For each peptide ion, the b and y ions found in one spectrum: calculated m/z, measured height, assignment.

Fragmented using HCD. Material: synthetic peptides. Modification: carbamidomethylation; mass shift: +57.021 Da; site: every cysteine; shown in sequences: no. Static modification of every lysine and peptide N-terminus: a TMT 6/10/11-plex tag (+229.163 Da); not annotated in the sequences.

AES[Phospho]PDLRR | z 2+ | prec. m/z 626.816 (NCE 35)
175.119 999 [y1]; 301.207 200 [b1]; 331.220 40 [y2]; 430.250 420 [b2]; 444.304 519 [y3]
539.760 60 [b7^2+]; 656.384 220 [y5]; 809.328 250 [b5]; 823.382 80 [y6]; 1078.513 80 [b7]

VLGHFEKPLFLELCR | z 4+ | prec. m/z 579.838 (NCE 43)
175.119 160 [y1]; 318.705 470 [b4^2+]; 329.239 270 [b1]; 335.150 60 [y2]; 392.239 90 [b5^2+]
423.929 190 [b7^3+]; 442.323 240 [b2]; 448.234 180 [y3]; 456.280 50 [b8^3+]; 456.761 130 [b6^2+]
493.974 40 [b9^3+]; 499.344 999 [b3]; 542.997 10 [b10^3+]; 577.276 150 [y4]; 635.390 100 [b7^2+]
636.403 250 [b4]; 690.360 140 [y5]; 702.915 60 [y9^2+]; 740.458 10 [b9^2+]; 767.437 50 [y10^2+]
783.471 20 [b5]; 837.429 150 [y6]; 840.971 60 [y11^2+]; 912.514 20 [b6]; 950.513 50 [y7]
1047.566 150 [y8]

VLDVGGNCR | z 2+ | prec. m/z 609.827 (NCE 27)
175.119 100 [y1]; 329.239 300 [b1]; 335.150 40 [y2]; 442.323 120 [b2]; 449.193 10 [y3]
506.214 20 [y4]; 557.350 999 [b3]; 563.235 90 [y5]; 656.418 130 [b4]; 662.304 909 [y6]
713.440 50 [b5]; 770.461 40 [b6]; 777.331 100 [y7]; 884.504 70 [b7]; 890.415 210 [y8]
1044.535 30 [b8]